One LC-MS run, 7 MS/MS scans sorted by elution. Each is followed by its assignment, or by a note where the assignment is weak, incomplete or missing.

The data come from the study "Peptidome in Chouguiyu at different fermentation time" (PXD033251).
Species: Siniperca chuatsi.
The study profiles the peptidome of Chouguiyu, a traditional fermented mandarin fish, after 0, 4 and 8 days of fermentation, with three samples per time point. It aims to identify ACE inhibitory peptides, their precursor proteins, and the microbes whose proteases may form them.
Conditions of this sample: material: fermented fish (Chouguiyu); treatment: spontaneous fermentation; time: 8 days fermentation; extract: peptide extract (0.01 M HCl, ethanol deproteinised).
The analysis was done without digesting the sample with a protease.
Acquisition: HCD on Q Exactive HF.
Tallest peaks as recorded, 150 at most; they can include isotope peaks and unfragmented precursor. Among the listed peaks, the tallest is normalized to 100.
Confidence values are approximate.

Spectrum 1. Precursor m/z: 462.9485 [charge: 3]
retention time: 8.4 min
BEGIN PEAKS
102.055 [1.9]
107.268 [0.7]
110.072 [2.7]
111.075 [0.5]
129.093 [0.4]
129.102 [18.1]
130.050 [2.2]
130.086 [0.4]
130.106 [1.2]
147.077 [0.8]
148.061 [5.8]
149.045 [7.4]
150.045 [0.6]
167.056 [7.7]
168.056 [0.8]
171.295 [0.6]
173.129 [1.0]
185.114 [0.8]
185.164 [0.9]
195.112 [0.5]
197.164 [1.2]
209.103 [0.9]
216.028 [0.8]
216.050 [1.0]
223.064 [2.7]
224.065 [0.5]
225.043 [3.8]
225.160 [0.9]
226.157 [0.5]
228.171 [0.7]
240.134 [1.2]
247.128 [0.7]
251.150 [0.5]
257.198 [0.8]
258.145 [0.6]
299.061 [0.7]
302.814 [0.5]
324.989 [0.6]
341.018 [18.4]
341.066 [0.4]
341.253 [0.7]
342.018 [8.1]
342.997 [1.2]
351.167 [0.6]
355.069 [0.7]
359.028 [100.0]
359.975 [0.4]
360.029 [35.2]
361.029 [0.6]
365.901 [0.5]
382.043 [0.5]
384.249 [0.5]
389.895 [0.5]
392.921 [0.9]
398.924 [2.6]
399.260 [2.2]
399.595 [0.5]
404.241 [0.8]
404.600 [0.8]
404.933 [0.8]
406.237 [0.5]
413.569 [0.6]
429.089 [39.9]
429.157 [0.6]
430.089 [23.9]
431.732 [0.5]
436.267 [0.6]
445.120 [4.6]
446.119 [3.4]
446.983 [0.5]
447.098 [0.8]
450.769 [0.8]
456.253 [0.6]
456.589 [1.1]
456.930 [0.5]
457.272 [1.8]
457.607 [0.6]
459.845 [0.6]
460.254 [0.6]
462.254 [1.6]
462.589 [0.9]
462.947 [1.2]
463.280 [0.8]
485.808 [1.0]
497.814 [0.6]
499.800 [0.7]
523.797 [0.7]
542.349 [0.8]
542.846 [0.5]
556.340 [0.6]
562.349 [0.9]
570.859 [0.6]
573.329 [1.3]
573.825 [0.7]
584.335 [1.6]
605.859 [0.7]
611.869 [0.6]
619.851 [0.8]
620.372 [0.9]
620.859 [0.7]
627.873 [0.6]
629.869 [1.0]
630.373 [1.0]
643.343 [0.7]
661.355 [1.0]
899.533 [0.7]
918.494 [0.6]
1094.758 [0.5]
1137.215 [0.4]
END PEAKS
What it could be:
  KLVKKEGGKATVE, possible, 60%
  anything else, possible, 40%
Fragment assignments: y1 at 148.061 | y1-H2O at 130.050 | imm(E) at 102.055 | p-NH3^3+ at 457.272 | y11^2+ at 573.329 | p^3+ at 462.947 | y12^2+ M+1 at 630.373 | y12^2+ at 629.869 | y7 at 661.355 | b2-NH3 at 225.160 | b11-NH3^2+ at 562.349 | p^3+ M+1 at 463.280 | b3 at 341.253 | y2 at 247.128 | y7-H2O at 643.343 | y10^2+ at 523.797 | p-NH3^3+ M+1 at 457.607 | b11^2+ at 570.859 | y9 at 918.494 | b12-NH3^2+ at 611.869

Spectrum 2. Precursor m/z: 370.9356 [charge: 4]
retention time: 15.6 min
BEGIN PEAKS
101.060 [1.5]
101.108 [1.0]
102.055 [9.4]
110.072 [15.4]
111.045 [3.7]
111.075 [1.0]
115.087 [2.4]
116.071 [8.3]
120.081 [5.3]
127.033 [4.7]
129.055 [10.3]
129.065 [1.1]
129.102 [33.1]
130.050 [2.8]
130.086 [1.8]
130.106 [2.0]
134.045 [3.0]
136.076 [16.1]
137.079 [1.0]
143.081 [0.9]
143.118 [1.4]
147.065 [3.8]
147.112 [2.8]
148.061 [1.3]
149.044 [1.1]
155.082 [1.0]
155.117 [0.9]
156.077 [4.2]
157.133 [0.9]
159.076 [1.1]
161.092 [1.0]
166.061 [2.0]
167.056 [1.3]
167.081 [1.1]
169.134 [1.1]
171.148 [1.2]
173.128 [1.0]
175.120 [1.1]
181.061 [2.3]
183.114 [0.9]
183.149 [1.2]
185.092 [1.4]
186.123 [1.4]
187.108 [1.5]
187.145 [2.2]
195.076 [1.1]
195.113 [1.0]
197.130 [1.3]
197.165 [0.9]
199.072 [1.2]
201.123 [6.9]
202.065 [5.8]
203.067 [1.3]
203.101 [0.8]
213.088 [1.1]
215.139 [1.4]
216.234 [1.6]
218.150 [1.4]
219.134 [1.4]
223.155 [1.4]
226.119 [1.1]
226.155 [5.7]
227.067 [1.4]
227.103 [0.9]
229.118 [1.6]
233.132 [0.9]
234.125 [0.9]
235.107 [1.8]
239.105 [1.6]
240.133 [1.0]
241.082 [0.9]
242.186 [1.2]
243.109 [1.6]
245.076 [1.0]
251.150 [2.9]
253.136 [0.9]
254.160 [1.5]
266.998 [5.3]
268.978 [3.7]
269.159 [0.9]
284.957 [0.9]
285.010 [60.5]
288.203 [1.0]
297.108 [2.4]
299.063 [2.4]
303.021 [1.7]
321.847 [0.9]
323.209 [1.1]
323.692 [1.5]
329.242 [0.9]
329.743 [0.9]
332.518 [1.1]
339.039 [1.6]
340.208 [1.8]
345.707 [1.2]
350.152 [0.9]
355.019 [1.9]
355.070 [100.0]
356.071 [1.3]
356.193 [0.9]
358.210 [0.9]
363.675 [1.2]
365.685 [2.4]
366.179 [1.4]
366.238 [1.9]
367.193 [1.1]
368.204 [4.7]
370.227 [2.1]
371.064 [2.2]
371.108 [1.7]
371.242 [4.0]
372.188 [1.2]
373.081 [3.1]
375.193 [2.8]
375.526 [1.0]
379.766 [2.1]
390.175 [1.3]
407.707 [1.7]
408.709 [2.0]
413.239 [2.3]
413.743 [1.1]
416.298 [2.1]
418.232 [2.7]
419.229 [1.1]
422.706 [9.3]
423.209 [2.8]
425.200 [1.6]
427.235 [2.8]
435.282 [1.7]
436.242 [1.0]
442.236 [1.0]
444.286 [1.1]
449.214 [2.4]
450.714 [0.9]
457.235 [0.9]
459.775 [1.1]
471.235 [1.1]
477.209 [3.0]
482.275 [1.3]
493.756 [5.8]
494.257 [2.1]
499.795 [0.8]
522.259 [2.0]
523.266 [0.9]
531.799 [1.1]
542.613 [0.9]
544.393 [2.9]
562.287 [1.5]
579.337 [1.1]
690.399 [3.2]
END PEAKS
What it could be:
  EDIHPRNPPKYD, probable, 90%
Fragment assignments: imm(Y) at 136.076 | imm(H) at 110.072 | a1 at 102.055 | b7-H2O^2+ at 422.706 | y8^2+ at 493.756 | y1 at 134.045 | b4-H2O at 477.209 | b7-H2O^2+ M+1 at 423.209 | y9^3+ at 375.193 | y2 at 297.108 | b6-H2O^2+ at 365.685 | y8^2+ M+1 at 494.257 | y4 at 522.259 | b4-H2O^2+ at 239.105 | y3 at 425.200 | y9^2+ at 562.287 | b2-H2O at 227.067 | b6-NH3^2+ at 366.179 | b8-H2O^2+ at 471.235 | imm(H) M+1 at 111.075 | y9^3+ M+1 at 375.526 | b2 at 245.076 | imm(K) at 101.108 | imm(Y) M+1 at 137.079 | y4 M+1 at 523.266

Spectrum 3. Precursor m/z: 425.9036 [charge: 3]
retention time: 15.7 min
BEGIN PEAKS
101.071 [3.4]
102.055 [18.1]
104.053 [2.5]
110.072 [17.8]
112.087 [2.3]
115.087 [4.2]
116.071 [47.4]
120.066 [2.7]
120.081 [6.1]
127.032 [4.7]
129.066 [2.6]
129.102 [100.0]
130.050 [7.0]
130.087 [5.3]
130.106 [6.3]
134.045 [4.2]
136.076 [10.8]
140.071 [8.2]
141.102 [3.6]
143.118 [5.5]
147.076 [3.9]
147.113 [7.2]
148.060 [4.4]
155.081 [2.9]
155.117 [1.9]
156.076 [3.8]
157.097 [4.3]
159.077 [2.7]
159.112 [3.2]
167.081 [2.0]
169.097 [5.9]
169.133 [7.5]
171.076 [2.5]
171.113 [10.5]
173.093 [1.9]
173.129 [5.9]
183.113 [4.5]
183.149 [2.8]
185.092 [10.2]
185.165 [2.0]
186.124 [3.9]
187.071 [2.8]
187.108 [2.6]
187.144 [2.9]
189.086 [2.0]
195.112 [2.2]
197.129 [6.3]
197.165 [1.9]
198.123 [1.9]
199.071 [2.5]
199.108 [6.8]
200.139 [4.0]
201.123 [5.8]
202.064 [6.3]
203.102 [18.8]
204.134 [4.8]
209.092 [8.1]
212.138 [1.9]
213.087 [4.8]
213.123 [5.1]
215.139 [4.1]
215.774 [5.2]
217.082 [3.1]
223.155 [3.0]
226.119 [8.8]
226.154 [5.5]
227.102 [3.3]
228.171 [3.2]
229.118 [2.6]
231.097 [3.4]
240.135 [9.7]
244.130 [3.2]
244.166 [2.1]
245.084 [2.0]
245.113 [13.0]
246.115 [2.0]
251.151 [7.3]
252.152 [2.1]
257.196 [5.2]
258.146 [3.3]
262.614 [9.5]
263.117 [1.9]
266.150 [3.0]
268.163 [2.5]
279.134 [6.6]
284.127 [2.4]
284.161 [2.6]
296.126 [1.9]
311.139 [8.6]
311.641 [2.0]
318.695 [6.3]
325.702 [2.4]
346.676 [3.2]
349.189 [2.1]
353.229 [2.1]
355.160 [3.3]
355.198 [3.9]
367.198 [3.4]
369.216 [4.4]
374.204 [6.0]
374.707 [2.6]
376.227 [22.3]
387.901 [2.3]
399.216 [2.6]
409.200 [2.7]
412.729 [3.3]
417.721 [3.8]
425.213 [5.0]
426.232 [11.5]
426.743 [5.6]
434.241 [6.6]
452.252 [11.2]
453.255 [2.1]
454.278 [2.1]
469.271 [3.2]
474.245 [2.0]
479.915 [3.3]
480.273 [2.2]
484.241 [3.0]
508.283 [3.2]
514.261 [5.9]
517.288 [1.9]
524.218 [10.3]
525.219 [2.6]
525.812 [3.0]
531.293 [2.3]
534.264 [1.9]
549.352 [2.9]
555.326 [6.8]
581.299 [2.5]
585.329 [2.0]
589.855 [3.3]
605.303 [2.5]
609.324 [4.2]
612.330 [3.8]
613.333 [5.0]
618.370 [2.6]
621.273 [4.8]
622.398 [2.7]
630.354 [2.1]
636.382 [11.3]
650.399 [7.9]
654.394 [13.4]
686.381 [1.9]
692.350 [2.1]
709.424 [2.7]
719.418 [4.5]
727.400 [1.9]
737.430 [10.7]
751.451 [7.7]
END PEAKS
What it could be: no confident match

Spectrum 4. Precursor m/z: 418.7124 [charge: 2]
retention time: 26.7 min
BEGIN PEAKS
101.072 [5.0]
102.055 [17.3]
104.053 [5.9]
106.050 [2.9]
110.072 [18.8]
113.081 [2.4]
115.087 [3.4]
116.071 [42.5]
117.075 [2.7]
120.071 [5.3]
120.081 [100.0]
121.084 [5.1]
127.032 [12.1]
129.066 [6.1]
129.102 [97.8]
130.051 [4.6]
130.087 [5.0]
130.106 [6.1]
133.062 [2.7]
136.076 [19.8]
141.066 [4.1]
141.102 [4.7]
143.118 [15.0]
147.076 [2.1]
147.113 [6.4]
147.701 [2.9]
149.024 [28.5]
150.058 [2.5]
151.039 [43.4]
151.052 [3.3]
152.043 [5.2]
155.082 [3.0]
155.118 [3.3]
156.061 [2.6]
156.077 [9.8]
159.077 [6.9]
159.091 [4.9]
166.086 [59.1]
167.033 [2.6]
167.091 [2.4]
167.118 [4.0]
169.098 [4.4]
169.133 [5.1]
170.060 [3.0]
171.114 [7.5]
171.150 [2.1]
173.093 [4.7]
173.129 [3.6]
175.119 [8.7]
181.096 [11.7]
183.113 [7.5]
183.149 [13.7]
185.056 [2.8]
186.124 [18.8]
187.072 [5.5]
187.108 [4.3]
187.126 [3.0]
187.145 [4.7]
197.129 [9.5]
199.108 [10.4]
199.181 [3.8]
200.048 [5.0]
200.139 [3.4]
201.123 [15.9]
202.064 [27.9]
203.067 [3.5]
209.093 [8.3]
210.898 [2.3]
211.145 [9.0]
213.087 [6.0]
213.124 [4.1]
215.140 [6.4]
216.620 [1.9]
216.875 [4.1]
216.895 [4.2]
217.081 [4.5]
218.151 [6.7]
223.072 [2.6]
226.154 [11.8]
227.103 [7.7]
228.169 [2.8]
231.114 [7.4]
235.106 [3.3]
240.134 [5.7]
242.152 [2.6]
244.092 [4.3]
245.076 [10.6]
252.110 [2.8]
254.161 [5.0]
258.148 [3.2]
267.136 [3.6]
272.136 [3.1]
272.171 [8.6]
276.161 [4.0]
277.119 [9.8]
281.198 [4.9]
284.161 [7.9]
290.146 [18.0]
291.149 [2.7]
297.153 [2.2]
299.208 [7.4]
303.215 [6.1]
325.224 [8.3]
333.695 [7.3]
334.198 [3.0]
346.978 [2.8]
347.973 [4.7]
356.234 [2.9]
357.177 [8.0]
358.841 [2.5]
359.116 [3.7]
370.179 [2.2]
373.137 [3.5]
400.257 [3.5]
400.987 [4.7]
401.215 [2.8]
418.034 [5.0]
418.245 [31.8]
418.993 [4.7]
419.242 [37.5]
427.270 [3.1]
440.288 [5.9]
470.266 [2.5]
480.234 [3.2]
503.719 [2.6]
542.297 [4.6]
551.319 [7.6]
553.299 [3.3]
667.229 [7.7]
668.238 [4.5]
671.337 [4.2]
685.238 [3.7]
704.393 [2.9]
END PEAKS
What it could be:
  GKIGADEF, probable, 85%
  anything else, unlikely, 15%
Fragment assignments: imm(F) at 120.081 | y1 at 166.086 | b2 at 186.124 | imm(E) at 102.055 | y2-H2O at 277.119 | internal-IGAD at 357.177 | b3 at 299.208 | imm(F) M+1 at 121.084 | b3-H2O at 281.198 | b6 at 542.297 | b2-NH3 at 169.098 | internal-GAD at 244.092 | b7 at 671.337 | internal-GADE at 373.137 | b5 at 427.270 | b2 M+1 at 187.126 | b4 at 356.234 | internal-IGA at 242.152 | y1 M+1 at 167.091

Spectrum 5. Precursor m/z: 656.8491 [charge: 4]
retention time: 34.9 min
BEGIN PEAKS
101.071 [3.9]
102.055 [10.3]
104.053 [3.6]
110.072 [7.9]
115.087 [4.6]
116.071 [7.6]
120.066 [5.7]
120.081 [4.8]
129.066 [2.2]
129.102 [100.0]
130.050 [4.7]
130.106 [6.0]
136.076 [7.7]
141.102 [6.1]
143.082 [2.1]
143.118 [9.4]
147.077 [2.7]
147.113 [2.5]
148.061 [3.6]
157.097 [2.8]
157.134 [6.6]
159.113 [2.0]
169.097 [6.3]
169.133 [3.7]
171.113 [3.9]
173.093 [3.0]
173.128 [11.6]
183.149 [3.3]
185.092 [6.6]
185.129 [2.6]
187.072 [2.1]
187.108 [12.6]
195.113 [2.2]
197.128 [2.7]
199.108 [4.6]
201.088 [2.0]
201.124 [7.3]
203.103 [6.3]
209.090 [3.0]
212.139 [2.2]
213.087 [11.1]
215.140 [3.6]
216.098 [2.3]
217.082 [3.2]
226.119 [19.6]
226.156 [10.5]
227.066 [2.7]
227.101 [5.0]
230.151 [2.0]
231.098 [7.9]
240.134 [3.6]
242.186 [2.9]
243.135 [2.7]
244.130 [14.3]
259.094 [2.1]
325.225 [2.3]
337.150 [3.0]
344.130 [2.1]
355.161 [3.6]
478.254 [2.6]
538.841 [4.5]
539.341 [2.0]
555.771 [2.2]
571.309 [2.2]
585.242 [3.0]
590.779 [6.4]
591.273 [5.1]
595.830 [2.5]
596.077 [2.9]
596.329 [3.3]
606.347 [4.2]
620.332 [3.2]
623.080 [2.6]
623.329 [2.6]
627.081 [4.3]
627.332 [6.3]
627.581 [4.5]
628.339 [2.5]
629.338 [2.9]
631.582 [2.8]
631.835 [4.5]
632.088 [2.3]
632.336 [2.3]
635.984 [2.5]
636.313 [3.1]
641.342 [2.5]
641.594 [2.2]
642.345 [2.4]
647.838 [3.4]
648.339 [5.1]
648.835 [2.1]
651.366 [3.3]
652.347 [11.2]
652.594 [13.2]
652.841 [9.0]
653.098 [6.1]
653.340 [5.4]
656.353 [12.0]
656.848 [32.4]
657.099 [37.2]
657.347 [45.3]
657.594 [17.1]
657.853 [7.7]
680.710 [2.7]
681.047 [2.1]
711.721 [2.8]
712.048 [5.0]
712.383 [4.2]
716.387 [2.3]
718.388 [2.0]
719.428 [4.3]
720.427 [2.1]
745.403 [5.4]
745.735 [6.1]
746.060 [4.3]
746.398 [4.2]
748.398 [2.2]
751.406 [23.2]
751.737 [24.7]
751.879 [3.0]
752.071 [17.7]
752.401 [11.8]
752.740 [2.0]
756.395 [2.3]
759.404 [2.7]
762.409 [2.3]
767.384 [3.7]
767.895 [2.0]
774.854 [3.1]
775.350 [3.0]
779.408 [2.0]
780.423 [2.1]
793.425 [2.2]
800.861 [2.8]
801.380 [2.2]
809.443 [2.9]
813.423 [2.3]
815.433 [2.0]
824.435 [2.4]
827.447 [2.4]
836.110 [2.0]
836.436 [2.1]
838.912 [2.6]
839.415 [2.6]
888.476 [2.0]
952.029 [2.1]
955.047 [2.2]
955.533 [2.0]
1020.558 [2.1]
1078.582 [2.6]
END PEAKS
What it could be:
  (ac)-SDKPDMTEIARFDKTKLKKTET, probable, 90%
Fragment assignments: p^4+ M+2 at 657.347 | p^4+ M+1 at 657.099 | p^4+ at 656.848 | y19^3+ M+1 at 751.737 | y19^3+ at 751.406 | y19^3+ M+2 at 752.071 | p^4+ M+3 at 657.594 | p-NH3^4+ at 652.594 | y19^3+ M+3 at 752.401 | p-H2O^4+ at 652.347 | a1 at 102.055 | p-NH3^4+ M+1 at 652.841 | y2-H2O at 231.098 | p-NH3^4+ M+2 at 653.098 | y1 at 120.066 | b4-NH3^2+ at 227.101 | imm(F) at 120.081 | b1 at 130.050 | y9^2+ at 538.841 | y6 at 719.428 | y5 at 606.347 | imm(M) at 104.053 | b3-H2O at 355.161 | y20^4+ M+2 at 596.329 | a2 at 217.082 | b16^3+ M+1 at 636.313 | b13^2+ at 774.854 | b5 at 585.242 | b13^2+ M+1 at 775.350 | y20^4+ M+1 at 596.077 | b2-H2O at 227.066 | y17^3+ at 680.710 | y4 at 478.254 | b14^2+ M+1 at 839.415 | b14^2+ at 838.912 | b16^3+ at 635.984 | y20^4+ at 595.830 | b18^3+ at 716.387 | y16^2+ at 955.047 | y17^2+ at 1020.558 | internal-PDM at 344.130 | y17^3+ M+1 at 681.047 | y6 M+1 at 720.427 | y9^2+ M+1 at 539.341

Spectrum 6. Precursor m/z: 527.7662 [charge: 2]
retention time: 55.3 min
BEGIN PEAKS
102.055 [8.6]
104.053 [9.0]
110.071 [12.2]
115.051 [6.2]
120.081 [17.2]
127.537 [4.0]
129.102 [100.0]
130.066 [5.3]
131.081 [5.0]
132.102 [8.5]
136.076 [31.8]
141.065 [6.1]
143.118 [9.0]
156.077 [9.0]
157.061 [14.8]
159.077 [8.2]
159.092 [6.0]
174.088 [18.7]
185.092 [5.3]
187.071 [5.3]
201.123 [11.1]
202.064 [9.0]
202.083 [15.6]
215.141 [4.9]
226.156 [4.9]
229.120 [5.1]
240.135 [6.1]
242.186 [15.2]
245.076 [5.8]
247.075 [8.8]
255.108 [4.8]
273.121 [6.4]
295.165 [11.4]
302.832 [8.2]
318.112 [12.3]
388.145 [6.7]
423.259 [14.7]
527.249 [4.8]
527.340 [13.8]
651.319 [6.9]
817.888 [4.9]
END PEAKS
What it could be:
  NSADMLKYL, probable, 95%
Fragment assignments: imm(Y) at 136.076 | a2 at 174.088 | b2 at 202.083 | y3 at 423.259 | internal-ADM at 318.112 | y2 at 295.165 | imm(M) at 104.053 | y1 at 132.102 | b4 at 388.145 | b3 at 273.121 | b3-H2O at 255.108

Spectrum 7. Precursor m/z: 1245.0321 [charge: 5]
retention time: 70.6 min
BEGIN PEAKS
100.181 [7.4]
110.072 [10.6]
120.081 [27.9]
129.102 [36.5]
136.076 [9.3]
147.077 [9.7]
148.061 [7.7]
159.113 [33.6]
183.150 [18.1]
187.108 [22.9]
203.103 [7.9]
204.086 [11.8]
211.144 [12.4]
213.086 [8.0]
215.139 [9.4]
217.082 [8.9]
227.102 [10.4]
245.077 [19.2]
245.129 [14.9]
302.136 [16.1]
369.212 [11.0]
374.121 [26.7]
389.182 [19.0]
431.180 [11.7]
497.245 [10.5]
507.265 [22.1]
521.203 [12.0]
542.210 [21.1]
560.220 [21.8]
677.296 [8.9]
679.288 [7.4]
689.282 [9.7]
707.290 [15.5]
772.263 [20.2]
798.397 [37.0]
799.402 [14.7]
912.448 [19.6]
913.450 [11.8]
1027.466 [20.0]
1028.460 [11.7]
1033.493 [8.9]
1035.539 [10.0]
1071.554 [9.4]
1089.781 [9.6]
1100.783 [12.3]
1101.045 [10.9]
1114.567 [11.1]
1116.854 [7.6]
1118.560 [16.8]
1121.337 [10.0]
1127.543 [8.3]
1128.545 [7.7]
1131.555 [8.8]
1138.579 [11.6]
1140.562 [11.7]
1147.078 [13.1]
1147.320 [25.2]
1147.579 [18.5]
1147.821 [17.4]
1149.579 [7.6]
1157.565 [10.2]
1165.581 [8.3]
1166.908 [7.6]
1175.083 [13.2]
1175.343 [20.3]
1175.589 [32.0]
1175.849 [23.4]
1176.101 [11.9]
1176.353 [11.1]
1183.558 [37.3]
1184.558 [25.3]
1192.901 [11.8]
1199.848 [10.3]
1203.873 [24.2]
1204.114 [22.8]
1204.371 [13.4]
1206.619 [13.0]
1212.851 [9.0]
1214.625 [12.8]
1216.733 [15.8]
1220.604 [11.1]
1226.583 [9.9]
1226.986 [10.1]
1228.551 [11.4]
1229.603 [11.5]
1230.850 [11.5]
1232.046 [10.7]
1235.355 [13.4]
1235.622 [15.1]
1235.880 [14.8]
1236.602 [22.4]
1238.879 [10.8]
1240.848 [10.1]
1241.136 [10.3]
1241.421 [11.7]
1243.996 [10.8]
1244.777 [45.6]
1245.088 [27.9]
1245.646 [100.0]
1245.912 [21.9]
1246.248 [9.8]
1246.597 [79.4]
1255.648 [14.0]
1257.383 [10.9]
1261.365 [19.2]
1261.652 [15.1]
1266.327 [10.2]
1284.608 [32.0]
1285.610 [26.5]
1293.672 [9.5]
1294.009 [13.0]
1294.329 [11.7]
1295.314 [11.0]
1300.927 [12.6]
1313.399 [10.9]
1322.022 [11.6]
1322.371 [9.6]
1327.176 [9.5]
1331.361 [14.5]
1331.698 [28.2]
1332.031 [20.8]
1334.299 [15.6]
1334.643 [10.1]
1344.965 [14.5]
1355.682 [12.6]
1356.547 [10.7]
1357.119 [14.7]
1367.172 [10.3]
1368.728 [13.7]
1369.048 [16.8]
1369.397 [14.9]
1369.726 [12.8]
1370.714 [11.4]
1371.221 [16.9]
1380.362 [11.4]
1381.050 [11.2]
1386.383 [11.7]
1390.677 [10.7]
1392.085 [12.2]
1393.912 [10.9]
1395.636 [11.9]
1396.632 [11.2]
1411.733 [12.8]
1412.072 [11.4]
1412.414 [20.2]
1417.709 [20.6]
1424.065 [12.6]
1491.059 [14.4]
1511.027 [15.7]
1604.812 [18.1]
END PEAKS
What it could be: no confident match